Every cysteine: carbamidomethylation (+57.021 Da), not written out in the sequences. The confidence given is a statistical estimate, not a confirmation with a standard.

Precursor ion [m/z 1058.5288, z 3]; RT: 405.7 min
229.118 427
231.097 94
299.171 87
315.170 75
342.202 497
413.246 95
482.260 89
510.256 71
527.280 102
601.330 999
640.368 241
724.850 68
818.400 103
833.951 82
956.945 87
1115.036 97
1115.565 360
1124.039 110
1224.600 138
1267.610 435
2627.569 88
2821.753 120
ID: DLLANISTVEPEWYESLMRPLDPTQQK
Conf.: 90%
Competing matches: none found
Formula: C141H221N35O46S
Calculated monoisotopic mass: 3172.5751 Da
Cleavages seen: 6 of 26
Source protein: Importin N-terminal domain-containing protein (TRIADDRAFT_18952, B3RLJ6)
Observed mass: 3172.565 Da
Order taken from the database: D1-L2, A4-N5, S7-V9, E10-D22, P23-K27
Assigned peaks:
- 601.330: y5
- 1124.039: y18++
- 1267.610: y21++
- 229.118: b2
- 342.202: b3
- 527.280: b5
- 640.368: b6
- 1115.036: y18-H2O++
- 510.256: b5-NH3
- 299.171: internal LAN

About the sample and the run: The sample was obtained from Trichoplax sp. H2. Conditions of this sample: material: whole animals. Peptides were generated by digestion with trypsin. Instrument: Q Exactive, HCD.